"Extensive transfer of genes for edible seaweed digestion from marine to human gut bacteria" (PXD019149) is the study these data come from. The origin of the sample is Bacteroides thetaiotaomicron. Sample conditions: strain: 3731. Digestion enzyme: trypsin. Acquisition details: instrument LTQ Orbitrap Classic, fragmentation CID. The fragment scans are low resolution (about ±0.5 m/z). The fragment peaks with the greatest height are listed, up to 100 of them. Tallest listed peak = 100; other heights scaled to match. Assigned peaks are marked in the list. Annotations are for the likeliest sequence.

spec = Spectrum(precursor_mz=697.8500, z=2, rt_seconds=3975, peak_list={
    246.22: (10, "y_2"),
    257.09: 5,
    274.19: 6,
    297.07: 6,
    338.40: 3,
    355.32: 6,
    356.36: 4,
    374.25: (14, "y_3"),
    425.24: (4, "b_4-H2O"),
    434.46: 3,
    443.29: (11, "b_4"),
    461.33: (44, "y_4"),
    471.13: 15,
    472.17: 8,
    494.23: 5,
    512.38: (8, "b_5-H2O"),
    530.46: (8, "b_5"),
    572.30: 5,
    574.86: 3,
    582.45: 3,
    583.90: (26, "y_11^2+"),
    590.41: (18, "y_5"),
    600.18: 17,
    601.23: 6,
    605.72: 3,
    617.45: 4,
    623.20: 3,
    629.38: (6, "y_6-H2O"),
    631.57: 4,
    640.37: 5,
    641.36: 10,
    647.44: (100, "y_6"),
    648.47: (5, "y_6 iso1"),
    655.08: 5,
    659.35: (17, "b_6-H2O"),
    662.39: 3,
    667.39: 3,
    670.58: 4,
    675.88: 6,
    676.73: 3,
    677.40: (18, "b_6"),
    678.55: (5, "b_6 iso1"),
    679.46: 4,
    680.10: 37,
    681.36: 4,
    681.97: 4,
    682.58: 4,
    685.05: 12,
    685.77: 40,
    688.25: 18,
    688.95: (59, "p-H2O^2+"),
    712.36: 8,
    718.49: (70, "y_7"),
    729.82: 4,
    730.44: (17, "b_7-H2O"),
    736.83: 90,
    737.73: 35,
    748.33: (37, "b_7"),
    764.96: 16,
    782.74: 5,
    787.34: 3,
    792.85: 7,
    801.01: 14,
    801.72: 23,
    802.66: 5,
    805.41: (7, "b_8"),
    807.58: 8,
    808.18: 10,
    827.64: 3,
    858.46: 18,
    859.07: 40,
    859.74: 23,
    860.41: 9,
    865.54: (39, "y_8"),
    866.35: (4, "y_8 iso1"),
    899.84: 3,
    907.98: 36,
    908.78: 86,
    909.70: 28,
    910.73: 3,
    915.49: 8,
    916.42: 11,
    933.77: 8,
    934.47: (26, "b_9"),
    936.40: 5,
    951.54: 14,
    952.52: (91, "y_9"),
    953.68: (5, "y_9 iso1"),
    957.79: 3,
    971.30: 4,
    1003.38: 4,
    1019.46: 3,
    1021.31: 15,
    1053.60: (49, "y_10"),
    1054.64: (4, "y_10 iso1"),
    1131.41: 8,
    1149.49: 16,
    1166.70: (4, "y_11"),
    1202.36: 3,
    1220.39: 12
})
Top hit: N(+0.98)LLTSFAGESQAR - firm
PTMs: deamidation on N1 | Formula: C59H95N17O22 | Error: +1.2 ppm | Bond coverage: 10 of 12 | Species: Bacteroides thetaiotaomicron | Stretches of unproven order: N1-L2, A12-R13